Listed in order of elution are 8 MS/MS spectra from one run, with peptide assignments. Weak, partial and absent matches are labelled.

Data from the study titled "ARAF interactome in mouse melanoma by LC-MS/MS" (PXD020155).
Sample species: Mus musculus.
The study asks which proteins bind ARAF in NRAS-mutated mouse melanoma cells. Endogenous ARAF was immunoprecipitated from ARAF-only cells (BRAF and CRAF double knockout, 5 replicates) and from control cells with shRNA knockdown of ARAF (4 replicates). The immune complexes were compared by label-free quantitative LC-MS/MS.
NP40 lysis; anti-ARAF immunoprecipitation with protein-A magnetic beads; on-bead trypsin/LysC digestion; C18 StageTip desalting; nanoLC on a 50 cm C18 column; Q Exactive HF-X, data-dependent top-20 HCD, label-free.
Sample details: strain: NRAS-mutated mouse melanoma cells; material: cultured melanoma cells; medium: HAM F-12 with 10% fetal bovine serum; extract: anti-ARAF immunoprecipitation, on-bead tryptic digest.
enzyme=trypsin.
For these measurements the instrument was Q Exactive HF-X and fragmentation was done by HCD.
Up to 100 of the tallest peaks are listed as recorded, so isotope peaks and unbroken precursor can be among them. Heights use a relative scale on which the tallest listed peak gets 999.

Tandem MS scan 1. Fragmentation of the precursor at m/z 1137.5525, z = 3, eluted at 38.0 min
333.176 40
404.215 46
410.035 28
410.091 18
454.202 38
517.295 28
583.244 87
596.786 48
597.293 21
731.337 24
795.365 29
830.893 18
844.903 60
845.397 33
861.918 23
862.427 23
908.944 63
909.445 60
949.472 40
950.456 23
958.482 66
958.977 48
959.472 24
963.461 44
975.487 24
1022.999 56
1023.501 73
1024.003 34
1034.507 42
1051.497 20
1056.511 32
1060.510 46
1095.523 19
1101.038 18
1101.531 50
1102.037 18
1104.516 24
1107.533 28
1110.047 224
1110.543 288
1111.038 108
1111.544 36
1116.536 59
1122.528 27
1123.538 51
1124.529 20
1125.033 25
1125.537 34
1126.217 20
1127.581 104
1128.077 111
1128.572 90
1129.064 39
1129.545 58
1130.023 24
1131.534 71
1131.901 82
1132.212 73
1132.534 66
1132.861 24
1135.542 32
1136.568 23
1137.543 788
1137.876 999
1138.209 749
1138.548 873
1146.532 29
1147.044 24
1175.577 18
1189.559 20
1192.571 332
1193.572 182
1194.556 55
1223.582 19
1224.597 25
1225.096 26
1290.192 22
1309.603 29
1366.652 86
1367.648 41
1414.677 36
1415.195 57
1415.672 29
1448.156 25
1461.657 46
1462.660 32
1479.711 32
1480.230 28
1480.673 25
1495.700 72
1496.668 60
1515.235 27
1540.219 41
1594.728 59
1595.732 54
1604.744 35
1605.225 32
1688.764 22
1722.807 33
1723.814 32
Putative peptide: TGSHAEPLARGDPGDQVKVEGSSTASSGSQLAEGK
Estimated confidence: 99%
Organism: Mus musculus
Peak labels: 333.18 [y3]; 404.22 [y4]; 454.20 [b5]; 517.30 [y5]; 583.24 [b6]; 596.79 [b12^2]; 597.29 [b12^2 isotope]; 731.34 [b15^2]; 795.37 [b16^2]; 844.90 [b17^2]; 845.40 [b17^2 isotope]; 861.92 [y18^2]; 862.43 [y18^2 isotope]; 908.94 [b18^2]; 909.45 [b18^2 isotope]; 949.47 [b19-H2O^2]; 958.48 [b19^2]; 958.98 [b19^2 isotope]; 959.47 [b19^2 2nd isotope]; 963.46 [y10]; 975.49 [y20^2]; 1023.00 [b20^2]; 1023.50 [b20^2 isotope]; 1024.00 [b20^2 2nd isotope]; 1034.51 [y11]; 1051.50 [b21^2]; 1060.51 [b11-NH3]; 1101.04 [y23-H2O^2]; 1101.53 [y23-NH3^2]; 1102.04 [y23-NH3^2 isotope]; 1110.05 [y23^2]; 1110.54 [y23^2 isotope]; 1111.04 [y23^2 2nd isotope]; 1111.54 [y23^2 3rd isotope]; 1129.55 [b23-H2O^2]; 1130.02 [b23-NH3^2]; 1131.53 [parent-H2O^3]; 1135.54 [y12]; 1137.54 [parent^3]; 1137.88 [parent^3 isotope]; 1138.21 [parent^3 2nd isotope]; 1138.55 [parent^3 3rd isotope]; 1192.57 [b12]; 1193.57 [b12 isotope]; 1224.60 [b25^2]; 1225.10 [b25^2 isotope]; 1309.60 [y14]; 1366.65 [y15]; 1367.65 [y15 isotope]; 1414.68 [y29^2]; 1461.66 [b15]; 1462.66 [b15 isotope]; 1495.70 [y16]; 1594.73 [y17]; 1595.73 [y17 isotope]; 1688.76 [b17]

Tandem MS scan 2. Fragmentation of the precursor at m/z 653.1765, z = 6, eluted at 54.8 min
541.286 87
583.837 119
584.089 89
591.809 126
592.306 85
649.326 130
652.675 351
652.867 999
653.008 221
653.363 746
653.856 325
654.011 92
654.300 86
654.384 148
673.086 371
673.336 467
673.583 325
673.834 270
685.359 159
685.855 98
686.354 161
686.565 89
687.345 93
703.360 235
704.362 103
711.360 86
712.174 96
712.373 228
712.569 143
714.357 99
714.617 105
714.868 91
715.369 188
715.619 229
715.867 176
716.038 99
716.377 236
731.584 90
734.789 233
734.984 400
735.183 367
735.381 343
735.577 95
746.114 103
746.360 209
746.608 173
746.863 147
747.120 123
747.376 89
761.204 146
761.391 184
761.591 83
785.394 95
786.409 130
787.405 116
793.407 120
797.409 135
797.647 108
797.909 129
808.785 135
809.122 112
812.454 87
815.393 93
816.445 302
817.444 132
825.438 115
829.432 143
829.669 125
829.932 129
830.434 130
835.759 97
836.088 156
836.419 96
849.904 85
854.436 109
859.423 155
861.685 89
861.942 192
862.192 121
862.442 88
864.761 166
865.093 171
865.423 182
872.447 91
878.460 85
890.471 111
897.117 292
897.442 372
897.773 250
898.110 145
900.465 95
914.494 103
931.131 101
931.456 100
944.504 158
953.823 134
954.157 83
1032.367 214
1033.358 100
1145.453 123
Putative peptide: LMLLEKDVNPGAKEETPGQRPVVTETHQLAELNEK
Estimated confidence: 90%
Organism: Mus musculus
Peak labels: 541.29 [y9^2]; 591.81 [y10^2]; 592.31 [y10^2 isotope]; 685.36 [y6-H2O]; 703.36 [y6]; 704.36 [y6 isotope]; 716.04 [y19^3]; 716.38 [y19^3 isotope]; 747.38 [y13-H2O^2]; 797.41 [y14-NH3^2]; 797.91 [y14-NH3^2 isotope]; 816.45 [y7]; 817.44 [y7 isotope]; 835.76 [y22^3]; 836.09 [y22^3 isotope]; 836.42 [y22^3 2nd isotope]; 878.46 [y23^3]; 944.50 [y8]

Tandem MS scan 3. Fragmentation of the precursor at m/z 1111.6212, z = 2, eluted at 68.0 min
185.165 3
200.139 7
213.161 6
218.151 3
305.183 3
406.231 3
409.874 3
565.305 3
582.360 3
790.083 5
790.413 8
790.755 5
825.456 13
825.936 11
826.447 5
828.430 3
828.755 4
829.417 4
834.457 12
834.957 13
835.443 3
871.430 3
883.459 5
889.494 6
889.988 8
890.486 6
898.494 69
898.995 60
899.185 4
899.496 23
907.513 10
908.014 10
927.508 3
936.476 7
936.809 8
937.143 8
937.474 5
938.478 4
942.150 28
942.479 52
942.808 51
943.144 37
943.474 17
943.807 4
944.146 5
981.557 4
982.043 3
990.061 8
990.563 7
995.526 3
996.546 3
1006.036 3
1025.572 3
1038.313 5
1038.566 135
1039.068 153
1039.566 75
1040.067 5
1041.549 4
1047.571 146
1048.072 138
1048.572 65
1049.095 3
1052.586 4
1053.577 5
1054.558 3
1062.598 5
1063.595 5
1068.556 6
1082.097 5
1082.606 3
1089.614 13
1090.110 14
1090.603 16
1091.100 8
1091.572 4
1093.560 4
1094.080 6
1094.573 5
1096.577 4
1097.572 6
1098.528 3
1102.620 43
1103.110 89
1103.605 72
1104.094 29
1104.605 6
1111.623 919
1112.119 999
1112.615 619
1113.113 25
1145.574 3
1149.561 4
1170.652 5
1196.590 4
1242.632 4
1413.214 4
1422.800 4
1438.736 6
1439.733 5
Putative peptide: VLVDQTTGLSRGVAFIRFDK
Estimated confidence: 98%
Organism: Mus musculus
Peak labels: 185.17 [a2]; 213.16 [b2]; 565.31 [y4]; 825.46 [y6]; 825.94 [y15-NH3^2]; 834.46 [y15^2]; 834.96 [y15^2 isotope]; 889.49 [y16-H2O^2]; 889.99 [y16-NH3^2]; 890.49 [y16-NH3^2 isotope]; 898.49 [y16^2]; 899.00 [y16^2 isotope]; 899.50 [y16^2 2nd isotope]; 907.51 [b17^2]; 908.01 [b17^2 isotope]; 927.51 [b9]; 996.55 [b10-H2O]; 1038.57 [b19^2]; 1039.07 [b19^2 isotope]; 1039.57 [b19^2 2nd isotope]; 1040.07 [b19^2 3rd isotope]; 1052.59 [y9]; 1053.58 [y19-NH3^2]; 1102.62 [parent-H2O^2]; 1103.11 [parent-NH3^2]; 1103.61 [parent-NH3^2 isotope]; 1170.65 [b11]

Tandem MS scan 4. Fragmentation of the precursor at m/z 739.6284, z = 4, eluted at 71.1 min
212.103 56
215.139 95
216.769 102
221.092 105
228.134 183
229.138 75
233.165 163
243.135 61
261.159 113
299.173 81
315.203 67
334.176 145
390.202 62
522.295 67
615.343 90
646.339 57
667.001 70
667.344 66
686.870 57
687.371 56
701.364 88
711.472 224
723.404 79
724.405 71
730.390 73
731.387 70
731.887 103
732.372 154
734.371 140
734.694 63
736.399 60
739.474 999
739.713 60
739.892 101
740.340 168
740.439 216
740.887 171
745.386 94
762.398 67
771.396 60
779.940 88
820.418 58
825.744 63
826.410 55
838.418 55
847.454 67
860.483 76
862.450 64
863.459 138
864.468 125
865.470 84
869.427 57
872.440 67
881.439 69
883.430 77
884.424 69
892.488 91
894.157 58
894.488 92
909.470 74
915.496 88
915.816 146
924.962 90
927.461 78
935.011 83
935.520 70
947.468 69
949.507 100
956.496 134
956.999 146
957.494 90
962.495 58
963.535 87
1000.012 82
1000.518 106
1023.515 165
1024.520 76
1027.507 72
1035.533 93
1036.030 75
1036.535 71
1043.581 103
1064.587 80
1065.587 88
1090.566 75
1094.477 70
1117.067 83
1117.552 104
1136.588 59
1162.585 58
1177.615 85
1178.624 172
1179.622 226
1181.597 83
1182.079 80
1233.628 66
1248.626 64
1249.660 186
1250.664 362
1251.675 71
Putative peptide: GYIFLEYASPAHAVDAVKNADGYKLDK
Estimated confidence: 99%
Organism: Mus musculus
Peak labels: 221.09 [b2]; 334.18 [b3]; 390.20 [FLE internal]; 667.00 [y19^3]; 723.40 [y6]; 724.41 [y6 isotope]; 820.42 [y7-H2O]; 825.74 [y23^3]; 838.42 [y7]; 863.46 [y16-H2O^2]; 872.44 [y16^2]; 909.47 [y8]; 956.50 [y18^2]; 957.00 [y18^2 isotope]; 957.49 [y18^2 2nd isotope]; 1000.01 [y19^2]; 1000.52 [y19^2 isotope]; 1023.52 [y9]; 1024.52 [y9 isotope]; 1035.53 [y20^2]; 1036.03 [y20^2 isotope]; 1036.54 [y20^2 2nd isotope]; 1117.07 [b21^2]; 1181.60 [y22^2]; 1233.63 [y11-NH3]; 1250.66 [y11]; 1251.68 [y11 isotope]

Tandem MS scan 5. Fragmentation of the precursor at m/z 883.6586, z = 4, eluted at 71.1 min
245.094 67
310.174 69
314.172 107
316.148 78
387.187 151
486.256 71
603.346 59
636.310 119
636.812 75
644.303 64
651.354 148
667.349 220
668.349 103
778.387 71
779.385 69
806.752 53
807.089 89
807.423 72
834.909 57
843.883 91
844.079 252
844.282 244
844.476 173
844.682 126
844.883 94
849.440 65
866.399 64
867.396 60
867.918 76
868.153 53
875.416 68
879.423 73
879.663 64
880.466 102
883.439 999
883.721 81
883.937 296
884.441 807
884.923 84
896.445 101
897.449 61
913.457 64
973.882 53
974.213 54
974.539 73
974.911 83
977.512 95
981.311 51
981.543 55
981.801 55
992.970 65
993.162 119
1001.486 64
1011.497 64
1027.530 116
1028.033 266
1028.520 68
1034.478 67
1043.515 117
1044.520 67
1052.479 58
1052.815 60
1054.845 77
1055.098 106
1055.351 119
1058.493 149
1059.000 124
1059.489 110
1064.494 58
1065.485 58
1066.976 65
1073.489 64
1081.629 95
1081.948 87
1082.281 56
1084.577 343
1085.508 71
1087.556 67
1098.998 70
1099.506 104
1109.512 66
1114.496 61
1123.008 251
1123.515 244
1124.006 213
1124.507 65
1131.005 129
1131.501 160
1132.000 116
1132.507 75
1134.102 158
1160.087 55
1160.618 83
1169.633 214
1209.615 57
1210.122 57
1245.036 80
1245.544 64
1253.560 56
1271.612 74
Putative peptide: DVVVDLVCYRRNGHNEM(ox)DEPMFTQPLM(ox)YK
Estimated confidence: 65%
Other candidates: DVVVDLVCYRRNGHNEMDEPM(ox)FTQPLM(ox)YK (20%)
Organism: Mus musculus
Peak labels for the first candidate: 310.17 [y2]; 314.17 [b3]; 603.35 [y5-CH4SO]; 636.31 [y10^2]; 636.81 [y10^2 isotope]; 667.35 [y5]; 668.35 [y5 isotope]; 778.39 [y6-NH3]; 779.39 [y6-NH3 isotope]; 879.42 [y7-NH3]; 896.45 [y7]; 897.45 [y7 isotope]; 1043.52 [y8]; 1044.52 [y8 isotope]; 1073.49 [y26^3]; 1131.01 [b19^2]; 1131.50 [b19^2 isotope]; 1132.00 [b19^2 2nd isotope]; 1132.51 [b19^2 3rd isotope]; 1245.04 [b21^2]; 1245.54 [b21^2 isotope]; 1271.61 [y10]

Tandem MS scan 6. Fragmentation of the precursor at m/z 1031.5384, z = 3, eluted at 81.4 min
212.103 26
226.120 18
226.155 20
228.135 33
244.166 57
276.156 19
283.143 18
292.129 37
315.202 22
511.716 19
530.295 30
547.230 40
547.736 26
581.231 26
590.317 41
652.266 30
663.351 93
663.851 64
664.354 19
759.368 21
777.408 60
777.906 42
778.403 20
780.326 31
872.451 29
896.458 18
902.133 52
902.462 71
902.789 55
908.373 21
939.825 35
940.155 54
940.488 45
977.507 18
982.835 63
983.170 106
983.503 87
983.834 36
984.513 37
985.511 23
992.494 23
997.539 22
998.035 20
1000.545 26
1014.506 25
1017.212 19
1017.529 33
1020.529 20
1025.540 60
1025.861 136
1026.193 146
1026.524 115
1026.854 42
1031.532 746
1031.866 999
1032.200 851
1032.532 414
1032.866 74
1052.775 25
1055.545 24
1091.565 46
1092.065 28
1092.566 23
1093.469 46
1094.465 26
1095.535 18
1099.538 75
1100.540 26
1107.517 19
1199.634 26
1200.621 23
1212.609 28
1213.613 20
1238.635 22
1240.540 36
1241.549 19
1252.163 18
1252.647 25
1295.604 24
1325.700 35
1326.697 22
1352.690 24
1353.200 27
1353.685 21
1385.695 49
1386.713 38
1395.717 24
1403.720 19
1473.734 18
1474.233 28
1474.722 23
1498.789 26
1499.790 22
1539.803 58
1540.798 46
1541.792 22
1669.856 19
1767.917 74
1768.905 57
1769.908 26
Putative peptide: TRLQQELDDLLVDLDHQRQSVSNLEK
Estimated confidence: 99%
Organism: Mus musculus
Peak labels: 276.16 [y2]; 590.32 [y5]; 663.35 [b11^2]; 663.85 [b11^2 isotope]; 664.35 [b11^2 2nd isotope]; 777.41 [y13^2]; 777.91 [y13^2 isotope]; 778.40 [y13^2 2nd isotope]; 997.54 [y17^2]; 998.04 [y17^2 isotope]; 1025.54 [parent-H2O^3]; 1025.86 [parent-NH3^3]; 1026.19 [parent-NH3^3 isotope]; 1026.52 [parent-NH3^3 2nd isotope]; 1026.85 [parent-NH3^3 3rd isotope]; 1031.53 [parent^3]; 1031.87 [parent^3 isotope]; 1032.20 [parent^3 2nd isotope]; 1032.53 [parent^3 3rd isotope]; 1099.54 [b9]; 1100.54 [b9 isotope]; 1212.61 [b10]; 1213.61 [b10 isotope]; 1252.16 [b21^2]; 1325.70 [b11]; 1326.70 [b11 isotope]; 1352.69 [b23^2]; 1353.20 [b23^2 isotope]; 1473.73 [b25^2]; 1474.23 [b25^2 isotope]; 1474.72 [b25^2 2nd isotope]; 1539.80 [b13]; 1540.80 [b13 isotope]; 1541.79 [b13 2nd isotope]; 1767.92 [b15]

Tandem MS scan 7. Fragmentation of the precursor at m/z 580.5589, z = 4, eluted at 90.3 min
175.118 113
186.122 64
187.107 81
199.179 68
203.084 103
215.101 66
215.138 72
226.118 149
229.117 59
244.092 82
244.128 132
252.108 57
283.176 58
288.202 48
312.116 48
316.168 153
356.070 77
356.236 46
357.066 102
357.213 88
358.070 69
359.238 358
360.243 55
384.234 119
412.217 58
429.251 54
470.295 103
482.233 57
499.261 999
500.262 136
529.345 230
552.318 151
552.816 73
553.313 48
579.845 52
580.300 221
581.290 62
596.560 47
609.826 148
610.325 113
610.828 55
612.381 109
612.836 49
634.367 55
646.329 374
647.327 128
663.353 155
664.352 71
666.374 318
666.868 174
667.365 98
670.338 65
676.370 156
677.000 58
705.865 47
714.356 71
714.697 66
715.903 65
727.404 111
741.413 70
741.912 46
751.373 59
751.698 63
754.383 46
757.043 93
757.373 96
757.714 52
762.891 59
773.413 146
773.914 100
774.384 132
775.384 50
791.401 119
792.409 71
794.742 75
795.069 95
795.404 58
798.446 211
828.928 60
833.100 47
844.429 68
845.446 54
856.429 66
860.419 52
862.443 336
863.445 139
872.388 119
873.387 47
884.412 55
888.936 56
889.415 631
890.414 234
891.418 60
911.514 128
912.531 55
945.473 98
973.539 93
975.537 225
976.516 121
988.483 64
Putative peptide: RNLDFQDVLDKLADM(ox)GIAIR
Estimated confidence: 99%
Organism: Mus musculus
Peak labels: 175.12 [y1]; 187.11 [DV-CO internal]; 215.10 [DV internal]; 229.12 [LD internal]; 244.09 [QD internal]; 244.13 [DK internal]; 288.20 [y2]; 356.24 [a3]; 357.21 [LDK internal]; 359.24 [y3]; 360.24 [y3 isotope]; 384.23 [b3]; 470.30 [LDKL internal]; 482.23 [b4-NH3]; 499.26 [b4]; 500.26 [b4 isotope]; 529.35 [y5]; 552.32 [y10^2]; 552.82 [y10^2 isotope]; 553.31 [y10^2 2nd isotope]; 609.83 [y11^2]; 610.33 [y11^2 isotope]; 610.83 [y11^2 2nd isotope]; 612.38 [y6-CH4SO]; 634.37 [y12-CH4SO^2]; 646.33 [b5]; 647.33 [b5 isotope]; 666.37 [y12^2]; 715.90 [y13^2]; 727.40 [y7-CH4SO]; 741.41 [y14-CH4SO^2]; 741.91 [y14-CH4SO^2 isotope]; 773.41 [y14^2]; 773.91 [y14^2 isotope]; 774.38 [b6]; 775.38 [b6 isotope]; 791.40 [y7]; 792.41 [y7 isotope]; 798.45 [y8-CH4SO]; 828.93 [y15-NH3^2]; 844.43 [y8-H2O]; 862.44 [y8]; 863.45 [y8 isotope]; 872.39 [b7-NH3]; 873.39 [b7-NH3 isotope]; 889.42 [b7]; 890.41 [b7 isotope]; 891.42 [b7 2nd isotope]; 975.54 [y9]; 988.48 [b8]

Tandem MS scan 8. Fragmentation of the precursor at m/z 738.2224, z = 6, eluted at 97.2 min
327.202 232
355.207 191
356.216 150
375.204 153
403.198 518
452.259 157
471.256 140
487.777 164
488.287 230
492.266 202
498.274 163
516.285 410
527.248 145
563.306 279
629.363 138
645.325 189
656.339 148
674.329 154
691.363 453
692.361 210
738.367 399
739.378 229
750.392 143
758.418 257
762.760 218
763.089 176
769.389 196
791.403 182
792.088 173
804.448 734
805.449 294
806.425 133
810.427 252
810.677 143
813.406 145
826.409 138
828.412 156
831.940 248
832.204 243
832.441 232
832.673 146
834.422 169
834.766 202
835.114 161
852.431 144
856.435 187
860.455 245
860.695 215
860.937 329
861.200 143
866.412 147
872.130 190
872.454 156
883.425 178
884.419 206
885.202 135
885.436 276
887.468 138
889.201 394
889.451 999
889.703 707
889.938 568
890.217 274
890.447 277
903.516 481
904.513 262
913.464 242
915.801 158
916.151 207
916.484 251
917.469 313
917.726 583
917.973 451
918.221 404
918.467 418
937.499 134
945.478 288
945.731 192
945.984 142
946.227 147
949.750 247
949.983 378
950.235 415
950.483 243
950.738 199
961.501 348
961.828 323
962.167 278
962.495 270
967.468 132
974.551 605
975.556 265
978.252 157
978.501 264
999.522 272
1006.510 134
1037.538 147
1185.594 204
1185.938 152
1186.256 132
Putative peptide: ITGMLLEIDNSELLHMLESPESLRSKVDEAVAVLQAHHAK
Estimated confidence: 90%
Organism: Mus musculus
Peak labels: 355.21 [y3]; 356.22 [LLE internal]; 375.20 [a4]; 403.20 [b4]; 452.26 [y8^2]; 487.78 [y9^2]; 488.29 [a5]; 492.27 [y4]; 498.27 [b5-H2O]; 516.29 [b5]; 563.31 [y5]; 629.36 [b6]; 674.33 [y6-NH3]; 691.36 [y6]; 692.36 [y6 isotope]; 758.42 [b7]; 804.45 [y7]; 805.45 [y7 isotope]; 872.13 [y24^3]; 903.52 [y8]; 904.51 [y8 isotope]; 915.80 [y25^3]; 961.50 [y26^3]; 961.83 [y26^3 isotope]; 962.17 [y26^3 2nd isotope]; 962.50 [y26^3 3rd isotope]; 974.55 [y9]; 975.56 [y9 isotope]